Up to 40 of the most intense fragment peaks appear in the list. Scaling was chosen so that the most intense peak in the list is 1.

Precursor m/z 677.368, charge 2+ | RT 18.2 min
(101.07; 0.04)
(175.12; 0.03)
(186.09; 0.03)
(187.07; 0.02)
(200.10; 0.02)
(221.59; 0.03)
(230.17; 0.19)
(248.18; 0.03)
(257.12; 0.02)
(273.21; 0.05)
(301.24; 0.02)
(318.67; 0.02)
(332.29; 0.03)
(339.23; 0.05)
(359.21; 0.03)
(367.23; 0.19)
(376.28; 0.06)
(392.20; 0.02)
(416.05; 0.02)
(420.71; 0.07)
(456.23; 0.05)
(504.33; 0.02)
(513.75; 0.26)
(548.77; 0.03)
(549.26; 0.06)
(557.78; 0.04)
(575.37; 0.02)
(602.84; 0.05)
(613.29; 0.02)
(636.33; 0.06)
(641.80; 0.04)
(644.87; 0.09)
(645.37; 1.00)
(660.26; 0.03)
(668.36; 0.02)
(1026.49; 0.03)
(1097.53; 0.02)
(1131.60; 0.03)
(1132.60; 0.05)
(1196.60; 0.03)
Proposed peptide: [TMT6plex]-EC[Carbamidomethyl]M[Oxidation]LAQK[TMT6plex]
Probability: 90%
Other candidates: none in contention
PTMs: a TMT 6/10/11-plex tag on the N-terminus, carbamidomethylation on C2, oxidation on M3 and a TMT 6/10/11-plex tag on K7 | Calculated monoisotopic mass: 1352.7198 Da | Share of listed intensity explained: 48% | Bond coverage: 4 of 6 | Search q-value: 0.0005 | Observed mass: 1352.721 Da | Stretches of unproven order: C2-L4
What each peak is:
645.37 parent-CH4SO++
230.17 intact tag
376.28 y(1)+
101.07 Imm-Q
359.21 b(1)+
504.33 y(2)+
575.37 y(3)+
668.36 parent-H2O++

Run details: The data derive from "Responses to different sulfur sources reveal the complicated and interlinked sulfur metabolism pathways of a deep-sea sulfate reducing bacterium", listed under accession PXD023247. This one is from Oceanidesulfovibrio marinus. Recorded for this sample: run type: fraction series; strain: CS1; material: cells. enzyme=trypsin. These are HCD spectra acquired on Q Exactive Plus.